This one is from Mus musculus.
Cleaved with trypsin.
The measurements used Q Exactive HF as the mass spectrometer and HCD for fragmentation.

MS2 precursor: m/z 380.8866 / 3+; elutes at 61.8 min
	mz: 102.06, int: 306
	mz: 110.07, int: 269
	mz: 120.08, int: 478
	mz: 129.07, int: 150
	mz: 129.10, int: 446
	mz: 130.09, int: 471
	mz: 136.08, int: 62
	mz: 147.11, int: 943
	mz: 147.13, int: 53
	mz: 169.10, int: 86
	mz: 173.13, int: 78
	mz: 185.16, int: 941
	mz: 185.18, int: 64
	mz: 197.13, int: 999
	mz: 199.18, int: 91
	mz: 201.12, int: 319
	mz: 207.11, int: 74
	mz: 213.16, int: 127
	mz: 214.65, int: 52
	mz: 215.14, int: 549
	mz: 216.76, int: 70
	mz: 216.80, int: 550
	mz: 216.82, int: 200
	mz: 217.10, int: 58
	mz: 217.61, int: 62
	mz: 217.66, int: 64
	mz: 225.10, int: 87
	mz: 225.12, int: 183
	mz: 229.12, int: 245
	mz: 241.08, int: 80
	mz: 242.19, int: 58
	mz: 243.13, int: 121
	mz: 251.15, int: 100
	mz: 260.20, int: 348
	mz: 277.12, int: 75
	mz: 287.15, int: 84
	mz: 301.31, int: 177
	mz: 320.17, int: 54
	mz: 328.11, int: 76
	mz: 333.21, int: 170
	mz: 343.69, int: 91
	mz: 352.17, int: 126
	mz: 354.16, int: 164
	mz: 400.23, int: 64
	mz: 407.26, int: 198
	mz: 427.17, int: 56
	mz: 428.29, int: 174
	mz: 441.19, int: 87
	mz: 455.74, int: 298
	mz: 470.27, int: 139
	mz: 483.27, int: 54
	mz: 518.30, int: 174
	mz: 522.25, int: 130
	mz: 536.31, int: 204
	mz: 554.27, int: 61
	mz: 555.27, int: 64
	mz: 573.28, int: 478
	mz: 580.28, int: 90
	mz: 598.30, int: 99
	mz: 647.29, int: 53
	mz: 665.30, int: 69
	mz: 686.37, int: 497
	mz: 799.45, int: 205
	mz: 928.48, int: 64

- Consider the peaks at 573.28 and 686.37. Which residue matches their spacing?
  Gap 113.09: leucine or isoleucine (L/I), residue mass 113.08.

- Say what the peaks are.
  147.11 -> y1 +K; 333.21 -> y3 +SV; 470.27 -> y4 +H; 573.28 -> y5 +C; 287.15 -> y5^2+; 686.37 -> y6 +L; 343.69 -> y6^2+; 799.45 -> y7 +L; 400.23 -> y7^2+; 213.16 -> b2 +LV; 129.10 -> y1-H2O; 130.09 -> y1-NH3; 555.27 -> y5-H2O; 455.74 -> y8-H2O^2+; 185.16 -> a2; 328.11 -> int. CHS; 441.19 -> int. LCHS; 102.06 -> imm(E); 110.07 -> imm(H)

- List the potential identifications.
  LVELLCHSVK
Conf.: very high